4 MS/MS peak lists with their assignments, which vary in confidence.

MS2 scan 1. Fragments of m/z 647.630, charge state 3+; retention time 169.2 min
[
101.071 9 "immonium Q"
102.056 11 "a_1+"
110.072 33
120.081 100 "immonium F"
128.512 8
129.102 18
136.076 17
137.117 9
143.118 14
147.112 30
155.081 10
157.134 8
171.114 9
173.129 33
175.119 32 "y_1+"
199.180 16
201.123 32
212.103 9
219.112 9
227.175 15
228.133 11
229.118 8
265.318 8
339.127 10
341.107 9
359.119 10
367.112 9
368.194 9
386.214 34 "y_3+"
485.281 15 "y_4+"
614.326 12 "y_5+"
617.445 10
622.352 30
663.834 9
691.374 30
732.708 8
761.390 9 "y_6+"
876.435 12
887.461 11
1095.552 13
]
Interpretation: EASSVSDFNQNFEVPNR at M+1, probability 0.45 / EASSVSDFNQN[+0.9840]FEVPNR, probability 0.35 / EASSVSDFN[+0.9840]QNFEVPNR, probability 0.05 / anything else, probability 0.15
Source protein: Myeloid cell nuclear differentiation antigen (MNDA, P41218)

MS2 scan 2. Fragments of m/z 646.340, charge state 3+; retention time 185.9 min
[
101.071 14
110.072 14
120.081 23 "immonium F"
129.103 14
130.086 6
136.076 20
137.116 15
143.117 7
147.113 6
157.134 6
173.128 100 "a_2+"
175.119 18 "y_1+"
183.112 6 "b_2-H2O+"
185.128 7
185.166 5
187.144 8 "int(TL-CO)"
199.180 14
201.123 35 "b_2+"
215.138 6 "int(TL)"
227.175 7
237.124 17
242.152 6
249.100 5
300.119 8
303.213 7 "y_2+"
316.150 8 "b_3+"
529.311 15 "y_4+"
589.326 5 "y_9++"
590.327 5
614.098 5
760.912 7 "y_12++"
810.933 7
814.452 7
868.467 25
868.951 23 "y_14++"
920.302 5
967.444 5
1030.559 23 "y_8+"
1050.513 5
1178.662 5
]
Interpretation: SLDTTLQ[+0.9840]FPFKEPEKR, probability 0.98
Modified residues: deamidation on Q7; Elemental formula: C88H137N21O28; Bonds covered: 8 of 15; Source protein: Proto-oncogene vav (VAV1, P15498)

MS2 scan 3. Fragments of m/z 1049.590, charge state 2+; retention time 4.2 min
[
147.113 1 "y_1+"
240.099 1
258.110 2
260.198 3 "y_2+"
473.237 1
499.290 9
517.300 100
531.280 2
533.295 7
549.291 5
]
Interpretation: KELFLTHGNLEEVAEKLK, probability 0.60 / anything else, probability 0.40

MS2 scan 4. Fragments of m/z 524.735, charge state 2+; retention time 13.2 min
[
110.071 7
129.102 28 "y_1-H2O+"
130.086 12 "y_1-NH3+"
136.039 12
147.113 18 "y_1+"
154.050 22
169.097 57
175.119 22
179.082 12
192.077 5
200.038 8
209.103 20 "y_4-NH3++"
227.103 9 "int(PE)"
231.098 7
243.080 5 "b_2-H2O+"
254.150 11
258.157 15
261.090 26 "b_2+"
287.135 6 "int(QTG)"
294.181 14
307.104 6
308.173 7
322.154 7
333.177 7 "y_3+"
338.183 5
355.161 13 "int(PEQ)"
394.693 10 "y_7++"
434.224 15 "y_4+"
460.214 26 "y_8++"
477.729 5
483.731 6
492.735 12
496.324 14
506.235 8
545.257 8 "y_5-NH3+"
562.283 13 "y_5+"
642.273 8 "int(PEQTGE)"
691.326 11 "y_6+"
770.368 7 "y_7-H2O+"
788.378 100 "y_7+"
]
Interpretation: [+42.0106]-SMPEQTGEK, probability 0.99
Modified residues: acetylation on the N-terminus; Elemental formula: C42H69N11O18S; Bonds covered: 7 of 8; Source protein: Large ribosomal subunit protein eL30 (RPL30, P62888)

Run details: Species: Homo sapiens. The peptides result from digestion with trypsin. Ions fragmented via HCD.